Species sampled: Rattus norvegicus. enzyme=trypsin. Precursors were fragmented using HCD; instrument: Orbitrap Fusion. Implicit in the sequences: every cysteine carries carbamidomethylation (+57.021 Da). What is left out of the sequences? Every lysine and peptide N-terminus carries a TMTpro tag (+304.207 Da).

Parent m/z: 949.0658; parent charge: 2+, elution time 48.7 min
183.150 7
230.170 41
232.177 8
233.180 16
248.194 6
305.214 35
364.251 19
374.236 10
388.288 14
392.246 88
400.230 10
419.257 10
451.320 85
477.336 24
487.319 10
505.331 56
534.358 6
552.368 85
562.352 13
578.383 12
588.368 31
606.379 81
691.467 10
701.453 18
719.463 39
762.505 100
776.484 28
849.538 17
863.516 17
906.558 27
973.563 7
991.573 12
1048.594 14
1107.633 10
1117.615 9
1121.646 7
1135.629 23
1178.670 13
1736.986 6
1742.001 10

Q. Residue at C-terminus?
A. It is lysine (K).

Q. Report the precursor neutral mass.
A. It is 1896.117 Da, since (m/z − 1.00728) × 2 gives that value.

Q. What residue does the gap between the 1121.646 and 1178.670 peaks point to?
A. The match is glycine (G): gap 57.024, residue mass 57.021.

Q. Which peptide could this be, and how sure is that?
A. SLTLGSQGSPITK
Assignment confidence: confident
Not ruled out: none in contention

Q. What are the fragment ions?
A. y4 at 762.505 | b1 at 392.246 | y1 at 451.320 | y2 at 552.368 | b3 at 606.379 | b2 at 505.331 | b4 at 719.463 | whole tag at 305.214 | b3-H2O at 588.368 | b5 at 776.484 | y6 at 906.558 | a2 at 477.336 | b9 at 1135.629 | a1 at 364.251 | b4-H2O at 701.453 | b6 at 863.516 | y5 at 849.538 | b8 at 1048.594 | y9 at 1178.670 | b7 at 991.573 | a3 at 578.383 | b2-H2O at 487.319 | a4 at 691.467 | a9 at 1107.633 | b9-H2O at 1117.615 | y8 at 1121.646 | b7-H2O at 973.563 | y2-H2O at 534.358

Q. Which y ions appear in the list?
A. y1, y2, y4, y5, y6, y8 and y9.

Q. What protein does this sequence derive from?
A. Rho guanine nucleotide exchange factor 17 (Arhgef17, A0A0G2JXT9), residues 1805 to 1817 (not unique: other genes encoding it, 1).

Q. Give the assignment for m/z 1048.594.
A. mz=1048.594; ion=b8; description=the first 8 residues (SLTLGSQG), charge 1+

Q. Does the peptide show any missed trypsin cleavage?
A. The peptide contains none.